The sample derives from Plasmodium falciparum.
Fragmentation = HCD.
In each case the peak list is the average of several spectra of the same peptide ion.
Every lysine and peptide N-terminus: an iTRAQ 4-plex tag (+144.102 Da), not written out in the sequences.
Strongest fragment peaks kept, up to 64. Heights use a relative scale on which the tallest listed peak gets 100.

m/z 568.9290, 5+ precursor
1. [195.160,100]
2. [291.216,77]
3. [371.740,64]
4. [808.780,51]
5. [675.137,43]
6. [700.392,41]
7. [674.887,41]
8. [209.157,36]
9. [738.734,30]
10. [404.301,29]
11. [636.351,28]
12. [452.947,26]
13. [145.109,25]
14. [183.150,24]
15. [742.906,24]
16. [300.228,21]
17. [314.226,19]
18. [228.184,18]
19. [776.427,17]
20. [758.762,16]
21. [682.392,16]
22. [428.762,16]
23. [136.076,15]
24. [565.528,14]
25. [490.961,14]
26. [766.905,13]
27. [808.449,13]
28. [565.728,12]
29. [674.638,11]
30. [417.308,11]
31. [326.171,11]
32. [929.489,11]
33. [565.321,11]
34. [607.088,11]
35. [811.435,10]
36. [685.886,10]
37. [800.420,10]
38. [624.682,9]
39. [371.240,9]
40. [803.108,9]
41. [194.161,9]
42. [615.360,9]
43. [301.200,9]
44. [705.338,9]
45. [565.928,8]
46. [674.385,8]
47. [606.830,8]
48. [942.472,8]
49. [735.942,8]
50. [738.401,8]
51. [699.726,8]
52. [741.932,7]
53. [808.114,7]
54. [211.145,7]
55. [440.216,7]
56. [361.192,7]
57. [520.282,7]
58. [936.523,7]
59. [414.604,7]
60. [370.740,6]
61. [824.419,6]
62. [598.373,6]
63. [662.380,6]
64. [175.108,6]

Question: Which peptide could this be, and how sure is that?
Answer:
1. KPLDNIKDNVGKMEDYIK - very high, 99%

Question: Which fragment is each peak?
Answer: 291.216 (y1) | 371.740 (b4++) | 808.780 (y17+++) | 700.392 (y14+++) | 209.157 (b1++) | 738.734 (y15+++) | 404.301 (y2) | 636.351 (y8++) | 452.947 (b8+++) | 145.109 (intact tag) | 183.150 (int PL-CO) | 742.906 (y10++) | 314.226 (b3++) | 776.427 (y16+++) | 758.762 (b15+++) | 682.392 (y4) | 428.762 (b5++) | 136.076 (imm(Y)) | 565.528 (prec-NH3^5) | 490.961 (b9+++) | 565.728 (prec-NH3^5 13C) | 417.308 (b1) | 326.171 (int PLD) | 811.435 (y5) | 685.886 (y9++) | 800.420 (y11++) | 624.682 (y12+++) | 615.360 (int DNIK) | 565.928 (prec-NH3^5 13C2) | 942.472 (y6) | 735.942 (b9++) | 211.145 (int PL) | 440.216 (int PLDN) | 936.523 (y12++) | 414.604 (b7+++) | 662.380 (y13+++)